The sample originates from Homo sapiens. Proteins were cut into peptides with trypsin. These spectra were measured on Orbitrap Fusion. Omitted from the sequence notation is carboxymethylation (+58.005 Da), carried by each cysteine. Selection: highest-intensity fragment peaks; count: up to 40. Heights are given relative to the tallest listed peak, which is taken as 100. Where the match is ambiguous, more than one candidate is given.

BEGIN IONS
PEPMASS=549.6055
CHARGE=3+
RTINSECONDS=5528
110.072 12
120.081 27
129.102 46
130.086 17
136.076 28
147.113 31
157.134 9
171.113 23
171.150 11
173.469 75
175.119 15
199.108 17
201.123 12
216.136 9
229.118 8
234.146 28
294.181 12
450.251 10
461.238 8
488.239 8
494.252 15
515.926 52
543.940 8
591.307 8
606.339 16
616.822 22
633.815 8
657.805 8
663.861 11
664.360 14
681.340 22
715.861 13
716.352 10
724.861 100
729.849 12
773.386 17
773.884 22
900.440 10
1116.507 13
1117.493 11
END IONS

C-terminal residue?
Lysine, symbol K.

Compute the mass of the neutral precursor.
Take the m/z, subtract 1.00728, multiply what remains by 3, and you get 1645.795 Da.

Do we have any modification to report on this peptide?
Nope.

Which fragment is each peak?
y1 +K 147.113
y2 +S 234.146
y5 +EEV 591.307
y10(2+) 616.822
y11(2+) +E 681.340
y12(2+) +S 724.861
y13(2+) +P 773.386
y13(3+) 515.926
b2 +TP 199.108
b11(2+) 657.805
y1-H2O 129.102
y1-NH3 130.086
y2-H2O 216.136
y12-H2O(2+) 715.861
y12-NH3(2+) 716.352
a2 171.113
precursor-NH3(3+) 543.940
internal EV-CO 201.123
internal EV 229.118
y13(2+) 13C 773.884

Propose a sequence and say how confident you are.
TPSEADRWLEEVSK
Match probability: 99%